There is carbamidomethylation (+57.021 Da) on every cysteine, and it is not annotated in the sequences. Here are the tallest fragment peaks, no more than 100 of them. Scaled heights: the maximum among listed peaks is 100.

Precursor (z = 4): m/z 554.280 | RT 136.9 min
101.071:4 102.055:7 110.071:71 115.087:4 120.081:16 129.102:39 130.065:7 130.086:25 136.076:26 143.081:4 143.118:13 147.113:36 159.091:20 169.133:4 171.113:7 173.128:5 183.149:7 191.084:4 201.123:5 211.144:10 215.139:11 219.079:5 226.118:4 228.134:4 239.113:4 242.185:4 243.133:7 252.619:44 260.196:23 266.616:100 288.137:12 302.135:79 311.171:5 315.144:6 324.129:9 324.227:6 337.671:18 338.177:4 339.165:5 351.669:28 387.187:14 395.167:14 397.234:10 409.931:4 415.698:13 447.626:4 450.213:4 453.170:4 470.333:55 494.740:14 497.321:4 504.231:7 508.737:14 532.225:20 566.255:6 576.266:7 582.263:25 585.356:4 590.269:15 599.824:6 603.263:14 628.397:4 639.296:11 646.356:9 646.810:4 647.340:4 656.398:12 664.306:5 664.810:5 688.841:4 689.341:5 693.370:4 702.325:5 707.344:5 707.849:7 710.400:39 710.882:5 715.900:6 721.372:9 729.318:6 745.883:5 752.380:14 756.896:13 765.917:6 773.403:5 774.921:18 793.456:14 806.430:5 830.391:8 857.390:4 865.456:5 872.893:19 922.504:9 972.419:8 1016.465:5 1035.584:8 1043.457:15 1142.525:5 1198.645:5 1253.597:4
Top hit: HEAGHAVAGWYLEHADPLLK, confident
Formula: C102H148N28O28 | Calculated mass: 2213.1018 Da | Bonds covered: 15 of 19 | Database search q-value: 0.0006 | From protein: Mitochondrial inner membrane m-AAA protease component AFG3L2 (AFG3L2, Q9Y4W6) | Location: 574-593 | Taxon: Homo sapiens | Peptide ends: one end was not made by the enzyme
Ion assignments:
- 102.06: Imm-E
- 110.07: Imm-H
- 129.10: y1-18
- 130.09: y1-17
- 136.08: Imm-Y
- 143.12: internal AV-28
- 147.11: y1
- 159.09: Imm-W
- 171.11: internal AV
- 183.15: internal PL-28
- 211.14: internal PL
- 215.14: internal LE-28
- 228.13: internal VAG
- 239.11: a2
- 242.19: y2-18
- 243.13: internal LE
- 260.20: y2
- 266.62: b5^2
- 302.14: b6^2
- 315.14: internal AGW
- 324.13: internal HAD
- 324.23: internal PLL
- 351.67: b7^2
- 387.19: b8^2
- 395.17: b4
- 397.23: y7^2
- 415.70: b9^2
- 453.17: internal EHAD
- 470.33: y4
- 504.23: a5
- 508.74: b10^2
- 532.23: b5
- 582.26: b16^3
- 585.36: y5
- 590.27: b11^2
- 599.82: y10^2
- 603.26: b6
- 646.81: b12^2
- 656.40: y6
- 702.33: b7
- 721.37: y12^2
- 756.90: y13^2
- 793.46: y7
- 806.43: y14^2
- 830.39: b9
- 872.89: b16^2
- 922.50: y8
- 1016.47: b10
- 1035.58: y9
- 1198.65: y10

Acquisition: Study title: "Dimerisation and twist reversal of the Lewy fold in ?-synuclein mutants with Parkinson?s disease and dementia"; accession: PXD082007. Sample from Homo sapiens. The sample: material: brain; extract: sarkosyl-insoluble fraction; method: label-free LC-MS/MS, Q Exactive Plus. The protease used was trypsin. Fragmented by HCD.